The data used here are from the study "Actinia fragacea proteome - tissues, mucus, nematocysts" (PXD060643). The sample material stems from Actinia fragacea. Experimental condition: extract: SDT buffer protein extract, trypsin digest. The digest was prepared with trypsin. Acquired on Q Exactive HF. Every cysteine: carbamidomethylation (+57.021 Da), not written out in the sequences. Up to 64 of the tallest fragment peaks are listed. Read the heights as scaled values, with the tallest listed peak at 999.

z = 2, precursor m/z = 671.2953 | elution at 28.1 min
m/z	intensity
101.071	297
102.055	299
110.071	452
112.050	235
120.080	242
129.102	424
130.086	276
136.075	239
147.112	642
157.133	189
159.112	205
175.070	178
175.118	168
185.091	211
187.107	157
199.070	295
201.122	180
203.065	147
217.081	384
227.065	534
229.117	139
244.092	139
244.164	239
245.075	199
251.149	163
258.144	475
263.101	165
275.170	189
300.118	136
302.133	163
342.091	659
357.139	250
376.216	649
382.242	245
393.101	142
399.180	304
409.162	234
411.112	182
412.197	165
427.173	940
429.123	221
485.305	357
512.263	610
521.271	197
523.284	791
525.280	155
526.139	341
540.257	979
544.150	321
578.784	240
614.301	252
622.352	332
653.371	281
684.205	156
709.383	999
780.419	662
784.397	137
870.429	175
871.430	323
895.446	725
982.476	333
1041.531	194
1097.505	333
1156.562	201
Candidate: EDDSDASVFTQK
How sure: 99%
Modified residues: none
Theoretical neutral mass: 1340.5732 Da
Precursor error: +2.1 ppm
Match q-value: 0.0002
From protein: Hephaestin-like protein isoform X1 (LOC116308768, A0A6P8J5W3)
Precursor neutral mass: 1340.576 Da
Identified fragments: 101.071 [Q immonium], 102.055 [a1], 120.080 [F immonium], 129.102 [y1-H2O], 130.086 [y1-NH3], 147.112 [y1], 159.112 [int(SV-CO)], 175.070 [int(DS-CO)], 187.107 [int(SV)], 203.065 [int(DS)], 217.081 [a2], 227.065 [b2-H2O], 245.075 [b2], 258.144 [y2-NH3], 275.170 [y2], 342.091 [b3-H2O], 376.216 [y3], 429.123 [b4-H2O], 523.284 [y4], 544.150 [b5-H2O], 622.352 [y5], 709.383 [y6], 780.419 [y7], 895.446 [y8], 982.476 [y9], 1097.505 [y10]